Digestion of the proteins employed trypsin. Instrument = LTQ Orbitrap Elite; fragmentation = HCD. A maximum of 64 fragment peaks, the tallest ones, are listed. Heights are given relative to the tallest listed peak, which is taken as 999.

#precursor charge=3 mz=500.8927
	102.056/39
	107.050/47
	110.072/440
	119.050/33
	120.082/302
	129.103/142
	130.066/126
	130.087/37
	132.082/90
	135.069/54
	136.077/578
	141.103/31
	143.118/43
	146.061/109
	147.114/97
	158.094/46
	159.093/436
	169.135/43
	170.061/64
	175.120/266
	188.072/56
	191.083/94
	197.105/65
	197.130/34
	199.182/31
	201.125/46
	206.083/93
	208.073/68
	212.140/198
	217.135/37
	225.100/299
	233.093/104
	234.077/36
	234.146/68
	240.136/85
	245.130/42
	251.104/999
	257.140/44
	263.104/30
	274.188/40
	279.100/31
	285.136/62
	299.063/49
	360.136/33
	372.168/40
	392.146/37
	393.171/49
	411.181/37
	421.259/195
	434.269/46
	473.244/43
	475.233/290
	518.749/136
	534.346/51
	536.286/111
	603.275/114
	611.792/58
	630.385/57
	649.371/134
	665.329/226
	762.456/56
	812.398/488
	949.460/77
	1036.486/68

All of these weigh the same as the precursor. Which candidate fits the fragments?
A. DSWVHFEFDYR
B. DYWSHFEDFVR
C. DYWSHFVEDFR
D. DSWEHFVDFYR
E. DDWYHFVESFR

Answer: B (DYWSHFEDFVR).

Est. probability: 99%
Peak labels:
* 175.120 = y1
* 274.188 = y2
* 421.259 = y3
* 536.286 = y4
* 665.329 = y5
* 812.398 = y6
* 949.460 = y7
* 475.233 = y7 2+
* 1036.486 = y8
* 518.749 = y8 2+
* 611.792 = y9 2+
* 279.100 = b2
* 158.094 = y1-NH3
* 603.275 = y9-NH3 2+
* 251.104 = a2
* 197.105 = int. SH-CO
* 225.100 = int. SH
* 257.140 = int. HF-CO
* 263.104 = int. DF
* 285.136 = int. HF
* 372.168 = int. SHF
* 392.146 = int. FED
* 393.171 = int. WSH-H2O
* 411.181 = int. WSH
* 102.056 = imm. E
* 110.072 = imm. H
* 120.082 = imm. F
* 136.077 = imm. Y
* 159.093 = imm. W